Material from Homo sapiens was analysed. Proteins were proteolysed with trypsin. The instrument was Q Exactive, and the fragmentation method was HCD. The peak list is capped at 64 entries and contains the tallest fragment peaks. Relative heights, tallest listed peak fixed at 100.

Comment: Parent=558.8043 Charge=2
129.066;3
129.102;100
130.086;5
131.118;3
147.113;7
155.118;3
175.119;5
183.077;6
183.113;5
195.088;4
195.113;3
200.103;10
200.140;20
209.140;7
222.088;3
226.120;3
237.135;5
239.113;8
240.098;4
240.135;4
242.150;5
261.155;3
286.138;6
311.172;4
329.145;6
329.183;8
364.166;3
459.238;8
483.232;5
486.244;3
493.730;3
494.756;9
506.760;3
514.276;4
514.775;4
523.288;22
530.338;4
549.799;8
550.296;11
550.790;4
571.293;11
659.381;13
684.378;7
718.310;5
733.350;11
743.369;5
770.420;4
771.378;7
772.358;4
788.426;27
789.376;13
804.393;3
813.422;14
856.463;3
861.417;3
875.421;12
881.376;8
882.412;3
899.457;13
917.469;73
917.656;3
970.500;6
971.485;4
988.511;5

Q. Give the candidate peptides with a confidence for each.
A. AKEEERLNK (firm, 99%)

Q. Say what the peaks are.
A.
129.102,y1-H2O
130.086,y1-NH3
147.113,y1
183.113,b2-NH3
200.140,b2
261.155,y2
311.172,b3-H2O
329.183,b3
459.238,y7²⁺
514.276,y8-H2O²⁺
514.775,y8-NH3²⁺
523.288,y8²⁺
530.338,y4
549.799,precursor-H2O²⁺
550.296,precursor-NH3²⁺
659.381,y5
743.369,b6
770.420,y6-H2O
788.426,y6
856.463,b7
899.457,y7-H2O
917.469,y7
970.500,b8

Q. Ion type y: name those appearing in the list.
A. y1, y2, y4, y5, y6, y7 and y8.

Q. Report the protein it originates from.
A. Very-long-chain (3R)-3-hydroxyacyl-CoA dehydratase 3 (HACD3, Q9P035), residues 122 to 130.

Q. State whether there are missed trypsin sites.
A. Yes: after K2 and R6 (2 in all).

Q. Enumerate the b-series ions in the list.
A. b2, b3, b6, b7 and b8.